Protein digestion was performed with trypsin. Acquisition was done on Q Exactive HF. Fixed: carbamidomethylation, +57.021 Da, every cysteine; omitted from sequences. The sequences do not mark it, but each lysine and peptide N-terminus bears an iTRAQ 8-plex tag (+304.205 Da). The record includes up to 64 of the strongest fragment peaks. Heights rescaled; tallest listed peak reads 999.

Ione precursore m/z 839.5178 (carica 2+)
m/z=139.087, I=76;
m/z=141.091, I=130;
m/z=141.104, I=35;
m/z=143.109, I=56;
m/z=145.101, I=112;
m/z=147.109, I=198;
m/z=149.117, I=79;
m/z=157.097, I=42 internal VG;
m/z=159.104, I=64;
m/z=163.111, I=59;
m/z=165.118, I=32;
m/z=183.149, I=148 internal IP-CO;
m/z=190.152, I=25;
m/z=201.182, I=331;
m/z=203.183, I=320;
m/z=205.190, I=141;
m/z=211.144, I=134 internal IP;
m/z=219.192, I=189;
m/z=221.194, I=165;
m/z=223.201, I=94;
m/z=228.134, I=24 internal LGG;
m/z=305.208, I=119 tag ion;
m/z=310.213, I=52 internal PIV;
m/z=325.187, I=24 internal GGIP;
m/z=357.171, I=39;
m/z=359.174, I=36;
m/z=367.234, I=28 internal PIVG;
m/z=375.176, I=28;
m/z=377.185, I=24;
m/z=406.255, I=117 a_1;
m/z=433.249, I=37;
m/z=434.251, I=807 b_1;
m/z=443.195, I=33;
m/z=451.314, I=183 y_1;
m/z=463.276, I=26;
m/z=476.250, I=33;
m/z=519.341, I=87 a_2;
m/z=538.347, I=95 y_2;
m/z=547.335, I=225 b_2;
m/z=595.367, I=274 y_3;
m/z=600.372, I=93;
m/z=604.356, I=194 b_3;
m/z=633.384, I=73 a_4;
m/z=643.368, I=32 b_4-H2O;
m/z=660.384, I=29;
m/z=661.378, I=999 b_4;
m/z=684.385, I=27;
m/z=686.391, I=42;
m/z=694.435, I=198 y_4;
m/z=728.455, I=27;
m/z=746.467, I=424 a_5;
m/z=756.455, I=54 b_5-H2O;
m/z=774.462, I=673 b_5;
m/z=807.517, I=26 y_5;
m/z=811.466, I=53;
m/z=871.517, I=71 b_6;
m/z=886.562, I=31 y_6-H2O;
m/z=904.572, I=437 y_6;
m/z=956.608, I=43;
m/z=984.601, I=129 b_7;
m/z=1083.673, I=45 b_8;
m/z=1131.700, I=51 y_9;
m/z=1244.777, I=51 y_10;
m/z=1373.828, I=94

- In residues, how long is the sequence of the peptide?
  Peptide length = 11 residues.

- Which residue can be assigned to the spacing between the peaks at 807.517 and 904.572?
  Measured gap 97.055 versus residue mass 97.053: a match to proline (P).

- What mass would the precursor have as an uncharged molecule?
  1677.021 Da, calculated as (m/z − 1.00728) × 2.

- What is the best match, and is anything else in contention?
  ELGGIPIVGSK
Confidence in the match: secure

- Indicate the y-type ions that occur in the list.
  y1, y2, y3, y4, y5, y6, y9 and y10.

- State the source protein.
  Armadillo repeat-containing domain-containing protein (A0A8C2RBN3), residues 364 to 374; the same sequence is also encoded elsewhere (other genes: 6).